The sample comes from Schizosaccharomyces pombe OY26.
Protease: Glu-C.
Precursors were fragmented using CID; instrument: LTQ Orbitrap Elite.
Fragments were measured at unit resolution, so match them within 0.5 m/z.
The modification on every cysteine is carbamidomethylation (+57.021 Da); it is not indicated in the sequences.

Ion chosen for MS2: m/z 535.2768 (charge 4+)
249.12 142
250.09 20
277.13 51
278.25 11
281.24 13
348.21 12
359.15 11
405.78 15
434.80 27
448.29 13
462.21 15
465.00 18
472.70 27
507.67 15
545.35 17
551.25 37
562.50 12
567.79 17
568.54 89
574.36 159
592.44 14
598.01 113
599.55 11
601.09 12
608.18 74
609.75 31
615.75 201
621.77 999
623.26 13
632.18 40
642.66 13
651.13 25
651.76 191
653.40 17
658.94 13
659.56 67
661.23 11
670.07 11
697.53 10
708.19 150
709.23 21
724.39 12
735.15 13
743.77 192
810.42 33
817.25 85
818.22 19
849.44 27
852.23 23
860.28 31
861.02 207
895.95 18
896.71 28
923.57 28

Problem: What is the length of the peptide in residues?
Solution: Length: 19 residues.

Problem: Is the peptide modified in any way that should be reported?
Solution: No.

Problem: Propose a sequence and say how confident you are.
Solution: YLAASFALSNGDRPHLMKF
Est. probability: 99%

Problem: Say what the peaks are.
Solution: a_2 at 249.12; y_11+++ at 434.80; y_15+++ at 574.36; y_16+++ at 598.01; y_10++ at 608.18; y_17+++ at 621.77; y_11++ at 651.76; y_12++ at 708.19; y_13++ at 743.77; y_14++ at 817.25

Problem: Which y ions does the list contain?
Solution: y10, y11, y12, y13, y14, y15, y16 and y17.